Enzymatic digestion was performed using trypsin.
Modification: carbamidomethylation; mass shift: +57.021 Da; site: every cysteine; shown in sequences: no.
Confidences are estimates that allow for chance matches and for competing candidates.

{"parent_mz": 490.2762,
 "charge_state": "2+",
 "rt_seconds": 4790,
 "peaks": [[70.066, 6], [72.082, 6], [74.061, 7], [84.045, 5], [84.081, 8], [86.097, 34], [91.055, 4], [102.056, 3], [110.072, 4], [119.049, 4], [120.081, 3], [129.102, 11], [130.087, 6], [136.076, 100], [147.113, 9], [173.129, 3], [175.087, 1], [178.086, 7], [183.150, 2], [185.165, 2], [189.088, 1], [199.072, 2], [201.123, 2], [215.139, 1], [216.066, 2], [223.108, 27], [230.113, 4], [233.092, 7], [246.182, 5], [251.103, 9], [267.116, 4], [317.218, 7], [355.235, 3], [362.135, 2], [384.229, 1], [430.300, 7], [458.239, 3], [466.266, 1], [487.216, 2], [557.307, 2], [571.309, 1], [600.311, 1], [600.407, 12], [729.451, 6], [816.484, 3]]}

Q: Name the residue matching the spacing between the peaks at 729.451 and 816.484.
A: Difference 87.033, in line with serine (S) (residue mass 87.032).

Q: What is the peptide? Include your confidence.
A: YSEGILAVK (very high)

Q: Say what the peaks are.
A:
Imm-V: 72.08
Imm-E-18: 84.05
Imm-K-17: 84.08
Imm-L/I: 86.10
Imm-E: 102.06
y1-18: 129.10
y1-17: 130.09
Imm-Y: 136.08
y1: 147.11
a2: 223.11
b2-18: 233.09
y2: 246.18
b2: 251.10
y3: 317.22
int GILA: 355.24
b3-18: 362.14
y4: 430.30
y6: 600.41
y7: 729.45
y8: 816.48

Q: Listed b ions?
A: b2.

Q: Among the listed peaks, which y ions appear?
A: y1, y2, y3, y4, y6, y7 and y8.